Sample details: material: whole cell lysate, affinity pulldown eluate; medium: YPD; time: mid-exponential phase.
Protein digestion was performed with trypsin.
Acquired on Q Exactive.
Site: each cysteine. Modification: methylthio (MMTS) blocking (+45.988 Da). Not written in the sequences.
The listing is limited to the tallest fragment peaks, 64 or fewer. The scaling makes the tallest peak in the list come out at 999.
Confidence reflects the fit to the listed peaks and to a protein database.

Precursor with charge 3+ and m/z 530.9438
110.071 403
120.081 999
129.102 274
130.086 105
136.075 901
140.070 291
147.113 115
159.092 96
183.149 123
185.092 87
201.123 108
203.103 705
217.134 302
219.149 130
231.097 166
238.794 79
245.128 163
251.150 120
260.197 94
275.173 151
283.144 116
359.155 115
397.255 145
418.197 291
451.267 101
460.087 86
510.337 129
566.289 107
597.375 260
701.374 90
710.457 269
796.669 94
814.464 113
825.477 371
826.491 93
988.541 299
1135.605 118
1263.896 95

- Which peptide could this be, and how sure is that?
  TEQPFYDLSLHLK
Match confidence: almost certain, 99%
Lower-ranked matches: none in contention

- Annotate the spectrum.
  immonium H 110.071
immonium F 120.081
y1-H2O 129.102
y1-NH3 130.086
immonium Y 136.075
y1 147.113
internal-LS 201.123
a2 203.103
internal-PF-CO 217.134
b2 231.097
internal-PF 245.128
internal-LH 251.150
y2 260.197
b3 359.155
y3 397.255
internal-LSLH 451.267
y4 510.337
y5 597.375
y6 710.457
y7 825.477
y8 988.541
y9 1135.605